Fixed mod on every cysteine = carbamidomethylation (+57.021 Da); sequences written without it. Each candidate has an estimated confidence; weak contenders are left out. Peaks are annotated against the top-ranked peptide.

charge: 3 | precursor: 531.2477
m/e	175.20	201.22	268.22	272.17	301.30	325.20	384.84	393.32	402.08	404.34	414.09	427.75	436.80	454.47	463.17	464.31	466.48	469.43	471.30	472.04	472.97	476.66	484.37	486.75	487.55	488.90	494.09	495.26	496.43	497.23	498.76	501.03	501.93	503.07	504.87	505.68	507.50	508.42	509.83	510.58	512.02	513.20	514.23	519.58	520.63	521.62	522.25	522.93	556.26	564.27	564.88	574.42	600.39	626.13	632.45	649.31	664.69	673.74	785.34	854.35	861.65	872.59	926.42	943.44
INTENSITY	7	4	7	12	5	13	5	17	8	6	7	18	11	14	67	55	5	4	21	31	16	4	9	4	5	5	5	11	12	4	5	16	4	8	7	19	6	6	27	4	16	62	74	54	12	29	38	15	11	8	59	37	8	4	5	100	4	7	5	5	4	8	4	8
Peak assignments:
175.20  y1 +R
649.31  y6
325.20  y6^2+
404.34  y8^2+ +SA
509.83  y10^2+ +PN
574.42  b5
785.34  b7 +PN
872.59  b8 +S
436.80  b8^2+
943.44  b9 +A
472.04  b9^2+
564.88  b11^2+ +NA
600.39  b12^2+ +A
632.45  y6-NH3
501.03  y10-H2O^2+
427.75  b8-H2O^2+
463.17  b9-H2O^2+
Possible sequences: {"APQNYPNSANAAM(+15.99)AR": "99%"}
Chemical formula: C65H102N22O23S
Calculated monoisotopic mass: 1590.7209 Da
Matched intensity: 40%
Bonds covered: 7 of 14
Order not fixed by the main ion series: A1-Y5, P6-N7, N10-A11, M13-A14

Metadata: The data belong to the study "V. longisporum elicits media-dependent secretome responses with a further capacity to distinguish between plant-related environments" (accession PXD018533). Sample from Verticillium longisporum. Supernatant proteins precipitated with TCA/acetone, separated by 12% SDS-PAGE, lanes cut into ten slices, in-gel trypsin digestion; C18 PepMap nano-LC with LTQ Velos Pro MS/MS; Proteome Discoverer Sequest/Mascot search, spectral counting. The sample: strain: Vl43; material: culture supernatant (exoproteome); medium: simulated xylem medium; time: 4 days in test medium after 4 days pre-culture. The protein sample was treated with trypsin for digestion. Tandem mass spectra were obtained on LTQ Orbitrap Velos by means of CID fragmentation. Fragment masses are of low resolution, good to about 0.5 m/z.